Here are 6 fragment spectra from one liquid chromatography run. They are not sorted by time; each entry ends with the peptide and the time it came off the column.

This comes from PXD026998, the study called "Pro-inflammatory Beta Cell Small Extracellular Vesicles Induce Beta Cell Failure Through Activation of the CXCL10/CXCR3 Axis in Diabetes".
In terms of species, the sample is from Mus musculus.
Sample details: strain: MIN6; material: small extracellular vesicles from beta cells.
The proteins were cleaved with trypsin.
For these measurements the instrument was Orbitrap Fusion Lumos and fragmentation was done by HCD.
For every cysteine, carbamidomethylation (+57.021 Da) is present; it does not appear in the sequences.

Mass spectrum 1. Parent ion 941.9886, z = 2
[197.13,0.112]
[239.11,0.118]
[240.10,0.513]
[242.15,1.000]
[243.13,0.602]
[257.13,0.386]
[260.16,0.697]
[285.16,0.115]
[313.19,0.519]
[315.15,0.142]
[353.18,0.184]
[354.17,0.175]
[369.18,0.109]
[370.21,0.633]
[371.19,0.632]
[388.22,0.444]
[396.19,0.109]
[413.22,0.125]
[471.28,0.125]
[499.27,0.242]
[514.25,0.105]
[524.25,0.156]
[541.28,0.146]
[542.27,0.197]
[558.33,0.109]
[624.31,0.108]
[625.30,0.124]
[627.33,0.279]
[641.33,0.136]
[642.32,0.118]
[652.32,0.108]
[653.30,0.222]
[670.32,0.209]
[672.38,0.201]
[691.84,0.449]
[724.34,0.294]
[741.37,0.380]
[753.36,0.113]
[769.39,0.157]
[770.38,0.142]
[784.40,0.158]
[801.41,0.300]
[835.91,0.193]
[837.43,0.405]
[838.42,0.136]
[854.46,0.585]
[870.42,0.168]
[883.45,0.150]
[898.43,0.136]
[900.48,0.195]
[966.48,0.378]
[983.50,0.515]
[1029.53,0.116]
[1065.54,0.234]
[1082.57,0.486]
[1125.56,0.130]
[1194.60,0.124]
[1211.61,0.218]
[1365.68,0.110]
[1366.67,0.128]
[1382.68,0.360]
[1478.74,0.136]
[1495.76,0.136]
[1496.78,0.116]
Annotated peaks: 260.16 = y2 | 388.22 = y3 | 558.33 = y5 | 672.38 = y6 | 801.41 = y7 | 900.48 = y8 | 1029.53 = y9 | 313.19 = b3 | 499.27 = b4 | 627.33 = b5 | 741.37 = b6 | 854.46 = b7 | 983.50 = b8 | 1082.57 = b9 | 1211.61 = b10 | 1382.68 = b12 | 1495.76 = b13 | 242.15 = y2-H2O | 243.13 = y2-NH3 | 370.21 = y3-H2O | 371.19 = y3-NH3 | 883.45 = y8-NH3 | 724.34 = b6-NH3 | 837.43 = b7-NH3 | 966.48 = b8-NH3 | 1065.54 = b9-NH3 | 1194.60 = b10-NH3 | 1478.74 = b13-NH3 | 471.28 = a4 | 257.13 = int QQ | 285.16 = int NGL | 315.15 = int QW | 413.22 = int NGLQ
Top candidate: IAQWQNLEVENGLQQL (high, 99%)
Recorded at 85.5 min

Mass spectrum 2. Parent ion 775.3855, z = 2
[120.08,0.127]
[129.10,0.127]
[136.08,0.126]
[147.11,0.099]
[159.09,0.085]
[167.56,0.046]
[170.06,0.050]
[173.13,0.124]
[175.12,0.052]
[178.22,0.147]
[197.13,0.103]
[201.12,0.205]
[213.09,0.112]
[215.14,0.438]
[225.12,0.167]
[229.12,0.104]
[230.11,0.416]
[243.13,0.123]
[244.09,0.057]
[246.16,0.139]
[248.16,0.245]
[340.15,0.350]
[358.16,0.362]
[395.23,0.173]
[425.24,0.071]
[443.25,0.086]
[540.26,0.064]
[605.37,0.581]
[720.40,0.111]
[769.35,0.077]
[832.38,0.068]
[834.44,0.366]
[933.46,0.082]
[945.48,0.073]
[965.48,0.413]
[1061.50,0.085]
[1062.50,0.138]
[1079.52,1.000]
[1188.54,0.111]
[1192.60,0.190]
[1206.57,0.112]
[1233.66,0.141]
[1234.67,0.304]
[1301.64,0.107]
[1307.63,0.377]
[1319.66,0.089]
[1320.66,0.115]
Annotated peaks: 147.11 = y1 | 248.16 = y2 | 395.23 = y3 | 605.37 = y5 | 720.40 = y6 | 834.44 = y7 | 965.48 = y8 | 1079.52 = y9 | 540.26 = y9(2+) | 1192.60 = y10 | 1307.63 = y11 | 243.13 = b2 | 358.16 = b3 | 129.10 = y1-H2O | 1062.50 = y9-NH3 | 225.12 = b2-H2O | 340.15 = b3-H2O | 215.14 = a2 | 201.12 = int ID-CO | 213.09 = int DP | 229.12 = int ID | 120.08 = imm(F)
Top candidate: EIDINMNDPLFTK (high, 99%)
Recorded at 79.9 min

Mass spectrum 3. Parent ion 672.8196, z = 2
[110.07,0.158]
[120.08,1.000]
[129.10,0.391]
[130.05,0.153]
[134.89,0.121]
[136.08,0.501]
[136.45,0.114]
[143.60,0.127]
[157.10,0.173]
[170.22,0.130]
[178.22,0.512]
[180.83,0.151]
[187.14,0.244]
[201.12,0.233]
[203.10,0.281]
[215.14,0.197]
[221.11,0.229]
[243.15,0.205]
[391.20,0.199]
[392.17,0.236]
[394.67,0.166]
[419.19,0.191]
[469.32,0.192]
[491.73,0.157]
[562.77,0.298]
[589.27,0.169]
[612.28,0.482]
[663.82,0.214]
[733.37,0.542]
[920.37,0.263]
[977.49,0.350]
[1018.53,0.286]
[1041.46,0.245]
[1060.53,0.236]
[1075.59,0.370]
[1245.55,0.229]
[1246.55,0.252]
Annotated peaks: 221.11 = y2 | 612.28 = y5 | 1041.46 = y8 | 1245.55 = y10 | 157.10 = b2 | 419.19 = b4 | 733.37 = b6 | 977.49 = b8 | 562.77 = b9(2+) | 203.10 = y2-H2O | 1060.53 = b9-CH4SO | 129.10 = a2 | 663.82 = p-H2O(2+) | 392.17 = int PFM[+15.9949] | 120.08 = imm(F) | 1246.55 = y10 iso1
Top candidate: VGFDKWPFM[+15.9949]TT (high, 99%)
Recorded at 79.0 min

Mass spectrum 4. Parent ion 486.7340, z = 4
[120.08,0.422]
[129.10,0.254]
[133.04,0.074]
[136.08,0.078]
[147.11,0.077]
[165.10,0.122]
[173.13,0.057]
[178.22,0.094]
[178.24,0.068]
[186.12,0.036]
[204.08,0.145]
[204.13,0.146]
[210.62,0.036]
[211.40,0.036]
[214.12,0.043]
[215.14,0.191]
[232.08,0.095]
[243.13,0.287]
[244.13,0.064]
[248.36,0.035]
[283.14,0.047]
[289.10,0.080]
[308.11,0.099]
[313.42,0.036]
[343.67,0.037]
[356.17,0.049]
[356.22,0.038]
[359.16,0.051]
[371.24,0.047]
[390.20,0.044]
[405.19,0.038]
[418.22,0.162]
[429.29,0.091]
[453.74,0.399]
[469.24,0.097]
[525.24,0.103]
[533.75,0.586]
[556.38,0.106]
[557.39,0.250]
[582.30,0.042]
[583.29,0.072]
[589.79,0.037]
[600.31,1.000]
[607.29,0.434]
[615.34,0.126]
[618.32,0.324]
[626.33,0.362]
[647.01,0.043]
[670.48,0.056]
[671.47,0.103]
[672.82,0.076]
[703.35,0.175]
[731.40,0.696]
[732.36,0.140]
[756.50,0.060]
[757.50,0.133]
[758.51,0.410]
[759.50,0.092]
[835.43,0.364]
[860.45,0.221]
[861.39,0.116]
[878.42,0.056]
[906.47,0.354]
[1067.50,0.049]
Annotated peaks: 147.11 = y1 | 204.13 = y2 | 390.20 = y4 | 244.13 = y5(2+) | 615.34 = y6 | 835.43 = y8 | 418.22 = y8(2+) | 906.47 = y9 | 453.74 = y9(2+) | 533.75 = y10(2+) | 356.17 = y10(3+) | 607.29 = y11(2+) | 405.19 = y11(3+) | 672.82 = y12(2+) | 371.24 = b3 | 186.12 = b3(2+) | 600.31 = b5 | 878.42 = b7 | 129.10 = y1-H2O | 525.24 = y10-NH3(2+) | 469.24 = b4-NH3 | 582.30 = b5-H2O | 583.29 = b5-NH3 | 861.39 = b7-NH3 | 204.08 = int CA-CO | 215.14 = int IT | 232.08 = int CA | 289.10 = int CAG | 308.11 = int FC | 120.08 = imm(F) | 133.04 = imm(C(cam)) | 136.08 = imm(Y)
Top candidate: RITDNMFCAGYKPGEGK (high, 99%)
Recorded at 48.0 min

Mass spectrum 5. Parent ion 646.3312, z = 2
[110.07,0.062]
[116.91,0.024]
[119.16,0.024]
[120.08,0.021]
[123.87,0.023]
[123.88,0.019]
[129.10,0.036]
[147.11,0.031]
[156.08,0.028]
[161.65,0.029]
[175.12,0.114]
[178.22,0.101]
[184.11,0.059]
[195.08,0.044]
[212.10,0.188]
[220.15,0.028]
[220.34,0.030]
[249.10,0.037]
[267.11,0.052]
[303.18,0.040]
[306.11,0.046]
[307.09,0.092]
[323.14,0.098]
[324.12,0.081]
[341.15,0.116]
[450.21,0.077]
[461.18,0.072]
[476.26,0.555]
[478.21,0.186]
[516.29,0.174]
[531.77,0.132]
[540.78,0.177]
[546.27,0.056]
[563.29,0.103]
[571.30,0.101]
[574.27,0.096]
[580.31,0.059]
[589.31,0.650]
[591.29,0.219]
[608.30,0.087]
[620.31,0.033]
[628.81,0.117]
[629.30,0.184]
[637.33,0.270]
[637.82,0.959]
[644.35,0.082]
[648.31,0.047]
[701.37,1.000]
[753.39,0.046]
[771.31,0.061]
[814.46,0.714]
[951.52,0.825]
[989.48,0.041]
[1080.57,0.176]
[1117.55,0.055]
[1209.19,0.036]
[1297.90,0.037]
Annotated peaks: 175.12 = y1 | 303.18 = y2 | 516.29 = y5 | 644.35 = y6 | 701.37 = y7 | 814.46 = y8 | 951.52 = y9 | 476.26 = y9(2+) | 1080.57 = y10 | 540.78 = y10(2+) | 589.31 = y11(2+) | 212.10 = b2 | 341.15 = b3 | 478.21 = b4 | 591.29 = b5 | 648.31 = b6 | 989.48 = b10 | 1117.55 = b11 | 531.77 = y10-H2O(2+) | 580.31 = y11-H2O(2+) | 195.08 = b2-NH3 | 323.14 = b3-H2O | 324.12 = b3-NH3 | 461.18 = b4-NH3 | 574.27 = b5-NH3 | 184.11 = a2 | 450.21 = a4 | 563.29 = a5 | 620.31 = a6 | 637.33 = p-H2O(2+) | 637.82 = p-NH3(2+) | 249.10 = int EH-H2O | 267.11 = int EH | 110.07 = imm(H)
Top candidate: NPEHLGQGGVQR (high, 99%)
Recorded at 39.0 min

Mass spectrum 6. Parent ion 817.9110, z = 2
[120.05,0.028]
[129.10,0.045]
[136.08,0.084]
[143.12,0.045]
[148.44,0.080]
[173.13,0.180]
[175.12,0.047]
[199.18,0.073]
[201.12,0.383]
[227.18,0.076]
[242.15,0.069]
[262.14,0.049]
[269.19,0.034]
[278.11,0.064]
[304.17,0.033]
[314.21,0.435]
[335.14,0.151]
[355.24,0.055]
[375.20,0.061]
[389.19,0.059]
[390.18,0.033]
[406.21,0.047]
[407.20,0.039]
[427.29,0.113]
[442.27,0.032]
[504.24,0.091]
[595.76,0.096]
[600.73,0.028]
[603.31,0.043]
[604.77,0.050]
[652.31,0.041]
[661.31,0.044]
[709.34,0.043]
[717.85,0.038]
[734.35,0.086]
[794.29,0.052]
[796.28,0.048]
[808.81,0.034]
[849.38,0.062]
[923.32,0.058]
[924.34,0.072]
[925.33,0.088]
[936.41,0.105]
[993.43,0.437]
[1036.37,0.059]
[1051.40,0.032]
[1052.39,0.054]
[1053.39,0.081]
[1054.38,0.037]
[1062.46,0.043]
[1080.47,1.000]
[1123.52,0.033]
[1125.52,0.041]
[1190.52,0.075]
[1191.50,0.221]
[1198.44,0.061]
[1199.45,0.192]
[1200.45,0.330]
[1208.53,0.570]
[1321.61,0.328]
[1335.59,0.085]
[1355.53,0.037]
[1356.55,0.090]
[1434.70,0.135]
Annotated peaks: 175.12 = y1 | 304.17 = y2 | 375.20 = y3 | 504.24 = y4 | 603.31 = y5 | 734.35 = y6 | 849.38 = y7 | 936.41 = y8 | 993.43 = y9 | 1080.47 = y10 | 1208.53 = y11 | 604.77 = y11(2+) | 1321.61 = y12 | 661.31 = y12(2+) | 1434.70 = y13 | 717.85 = y13(2+) | 201.12 = b2 | 314.21 = b3 | 427.29 = b4 | 1062.46 = y10-H2O | 1190.52 = y11-H2O | 1191.50 = y11-NH3 | 595.76 = y11-H2O(2+) | 652.31 = y12-H2O(2+) | 709.34 = y13-NH3(2+) | 173.13 = a2 | 199.18 = int IL-CO | 227.18 = int IL | 242.15 = int LQ | 355.24 = int ILQ | 442.27 = int ILQS
Top candidate: TVILQSGSDMVEAER (high, 99%)
Recorded at 55.9 min